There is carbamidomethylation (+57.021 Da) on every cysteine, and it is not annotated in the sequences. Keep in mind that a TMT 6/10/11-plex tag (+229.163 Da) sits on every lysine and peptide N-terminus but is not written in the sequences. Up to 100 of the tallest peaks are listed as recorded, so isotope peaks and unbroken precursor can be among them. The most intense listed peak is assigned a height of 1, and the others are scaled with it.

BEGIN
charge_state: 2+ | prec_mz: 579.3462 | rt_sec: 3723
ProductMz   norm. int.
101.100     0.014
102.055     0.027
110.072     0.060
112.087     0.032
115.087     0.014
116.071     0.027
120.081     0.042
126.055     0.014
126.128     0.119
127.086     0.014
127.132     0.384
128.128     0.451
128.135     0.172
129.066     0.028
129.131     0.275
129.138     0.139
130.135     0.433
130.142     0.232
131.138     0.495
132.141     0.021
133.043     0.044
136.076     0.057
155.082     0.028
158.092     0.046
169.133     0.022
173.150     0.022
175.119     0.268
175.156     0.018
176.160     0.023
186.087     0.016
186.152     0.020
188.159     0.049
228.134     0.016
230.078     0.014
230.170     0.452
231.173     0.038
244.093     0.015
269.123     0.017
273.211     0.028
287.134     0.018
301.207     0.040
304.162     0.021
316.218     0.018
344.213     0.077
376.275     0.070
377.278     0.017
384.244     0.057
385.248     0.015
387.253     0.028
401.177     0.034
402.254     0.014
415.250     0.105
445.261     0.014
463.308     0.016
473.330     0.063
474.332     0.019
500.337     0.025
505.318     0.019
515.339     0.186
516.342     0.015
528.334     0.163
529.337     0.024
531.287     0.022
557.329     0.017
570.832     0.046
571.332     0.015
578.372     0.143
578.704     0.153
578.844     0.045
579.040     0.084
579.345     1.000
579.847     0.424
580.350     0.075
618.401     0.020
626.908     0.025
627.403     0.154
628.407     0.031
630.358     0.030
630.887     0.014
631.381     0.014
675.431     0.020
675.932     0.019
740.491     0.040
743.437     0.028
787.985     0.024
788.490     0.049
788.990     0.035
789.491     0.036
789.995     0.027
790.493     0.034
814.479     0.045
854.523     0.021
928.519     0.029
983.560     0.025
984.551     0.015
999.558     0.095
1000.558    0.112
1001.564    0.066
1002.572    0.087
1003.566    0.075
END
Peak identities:
- 579.345: parent 2+
- 131.138: tag reporter
- 230.170: intact tag
- 128.128: tag reporter
- 130.135: tag reporter
- 579.847: parent 2+ M+1
- 127.132: tag reporter
- 129.131: tag reporter
- 175.119: y1
- 130.142: tag reporter
- 128.135: tag reporter
- 528.334: b3
- 627.403: b4
- 129.138: tag reporter
- 126.128: tag reporter
- 415.250: b2
- 344.213: b1
- 580.350: parent 2+ M+2
- 570.832: parent-NH3 2+
- 158.092: y1-NH3
- 814.479: y7
- 740.491: b5
- 231.173: intact tag M+1
- 401.177: y3-NH3
- 112.087: immonium R-NH3
- 628.407: b4 M+1
- 630.358: y5
- 743.437: y6
- 387.253: a2
- 102.055: immonium E
- 983.560: b7
- 500.337: a3
- 529.337: b3 M+1
- 531.287: y4
- 854.523: b6
- 132.141: tag reporter M+1
- 304.162: y2
- 316.218: a1
- 287.134: y2-NH3
- 571.332: parent-NH3 2+ M+1
Best candidate: NAIVLNER (0.99)
Modified residues: only the fixed ones; Monoisotopic mass: 1156.6767 Da; Error: +1.0 ppm; Explained intensity: 72%; Cleavages seen: 7 of 7; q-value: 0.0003; From protein: Complement factor H (CFH, A0A8C0S2A6); Taxon: Canis lupus; Residues the ladder does not order: none

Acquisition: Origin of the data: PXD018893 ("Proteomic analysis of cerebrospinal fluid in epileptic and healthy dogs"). This one is from Canis lupus familiaris. Experimental condition: material: cerebrospinal fluid. Protease used: trypsin. Measurements were performed with Q Exactive Plus as the instrument.